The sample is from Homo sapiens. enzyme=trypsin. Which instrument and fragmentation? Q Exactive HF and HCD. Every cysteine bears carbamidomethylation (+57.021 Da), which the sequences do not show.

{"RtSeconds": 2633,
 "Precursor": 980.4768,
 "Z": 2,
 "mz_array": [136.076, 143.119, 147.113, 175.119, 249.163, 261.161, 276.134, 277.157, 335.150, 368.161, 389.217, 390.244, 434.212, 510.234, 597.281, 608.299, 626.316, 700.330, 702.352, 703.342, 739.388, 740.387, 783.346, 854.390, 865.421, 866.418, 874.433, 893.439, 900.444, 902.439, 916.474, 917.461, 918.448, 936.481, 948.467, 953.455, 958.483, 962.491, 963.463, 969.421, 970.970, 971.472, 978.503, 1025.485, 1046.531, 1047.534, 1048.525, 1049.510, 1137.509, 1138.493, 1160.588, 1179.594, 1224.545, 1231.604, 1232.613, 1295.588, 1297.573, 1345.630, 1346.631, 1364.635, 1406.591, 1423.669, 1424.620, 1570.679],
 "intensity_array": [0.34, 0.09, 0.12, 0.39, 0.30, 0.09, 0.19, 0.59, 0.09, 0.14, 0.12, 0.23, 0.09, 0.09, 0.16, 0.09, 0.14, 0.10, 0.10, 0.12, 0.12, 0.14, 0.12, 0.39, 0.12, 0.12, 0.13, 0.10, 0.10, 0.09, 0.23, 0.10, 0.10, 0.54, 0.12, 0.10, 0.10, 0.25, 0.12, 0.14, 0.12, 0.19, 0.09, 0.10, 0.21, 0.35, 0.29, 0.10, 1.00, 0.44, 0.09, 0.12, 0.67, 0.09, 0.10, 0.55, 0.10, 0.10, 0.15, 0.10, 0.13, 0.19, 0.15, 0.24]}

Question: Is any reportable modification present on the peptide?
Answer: Yes. On the peptide: deamidation on Q13.

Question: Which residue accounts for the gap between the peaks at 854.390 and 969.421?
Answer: Observed 115.031, residue mass 115.027, matched to aspartate (D).

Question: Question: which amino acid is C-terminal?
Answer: Residue: arginine (R).

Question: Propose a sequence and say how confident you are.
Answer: LYIFQASPADAGQ[+0.9840]YVCR (0.98)

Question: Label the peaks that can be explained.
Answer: 136.076 immonium Y, 175.119 y1, 249.163 a2, 261.161 IF internal, 276.134 FQ internal, 277.157 b2, 335.150 y2, 390.244 b3, 434.212 y3, 597.281 y4, 783.346 y6, 854.390 y7, 969.421 y8, 971.472 parent-H2O(2+), 1137.509 y10, 1160.588 b11-NH3, 1224.545 y11, 1295.588 y12, 1345.630 b13-H2O, 1346.631 b13-NH3, 1406.591 y13-NH3, 1570.679 y14

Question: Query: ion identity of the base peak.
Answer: m/z 1137.509 is labelled y10, which refers to the last 10 residues (PADAGQYVCR), charge 1+.

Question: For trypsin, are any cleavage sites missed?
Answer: No missed cleavages.